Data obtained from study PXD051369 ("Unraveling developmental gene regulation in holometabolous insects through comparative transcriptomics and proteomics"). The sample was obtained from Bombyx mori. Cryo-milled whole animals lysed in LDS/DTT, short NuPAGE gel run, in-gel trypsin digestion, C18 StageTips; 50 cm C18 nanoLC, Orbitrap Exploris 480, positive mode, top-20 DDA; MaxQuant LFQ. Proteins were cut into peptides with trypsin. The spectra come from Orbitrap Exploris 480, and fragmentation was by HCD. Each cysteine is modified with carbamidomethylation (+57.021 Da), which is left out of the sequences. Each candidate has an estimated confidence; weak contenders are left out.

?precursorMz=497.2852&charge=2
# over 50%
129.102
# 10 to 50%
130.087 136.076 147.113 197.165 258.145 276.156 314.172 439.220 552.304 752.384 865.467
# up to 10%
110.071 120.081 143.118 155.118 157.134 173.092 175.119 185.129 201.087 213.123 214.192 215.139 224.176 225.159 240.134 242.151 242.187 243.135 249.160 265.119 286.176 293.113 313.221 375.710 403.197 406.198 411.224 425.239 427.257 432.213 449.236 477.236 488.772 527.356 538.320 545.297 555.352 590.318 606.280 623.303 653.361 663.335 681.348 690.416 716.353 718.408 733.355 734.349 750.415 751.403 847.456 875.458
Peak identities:
y1 +K 147.113
y2 +E 276.156
y3 +Y 439.220
y4 +L 552.304
y5 +E 681.348
y6 +A 752.384
y7 +I 865.467
b2 +KI 242.187
b3 +A 313.221
b5 +EL 555.352
b6 +Y 718.408
b7 +E 847.456
y1-18 129.102
y1-17 130.087
y2-18 258.145
y5-18 663.335
b2-18 224.176
b2-17 225.159
b4-17 425.239
b4-17(2+) 213.123
b5-17 538.320
a2 214.192
a5 527.356
a6 690.416
precursor-17(2+) 488.772
IA-28 internal 157.134
AE-28 internal 173.092
IA internal 185.129
AE internal 201.087
EL-28 internal 215.139
EL internal 243.135
YE-28 internal 265.119
YE internal 293.113
IAE internal 314.172
ELY internal 406.198
IAEL internal 427.257
AELY internal 477.236
Imm-Y 136.076
Interpretation: KIAELYEK
Probability: 0.99
Competing matches: none
Formula: C46H76N10O14 | Calculated monoisotopic mass: 992.5542 Da | Precursor error: +1.6 ppm | Precursor neutral mass: 992.556 Da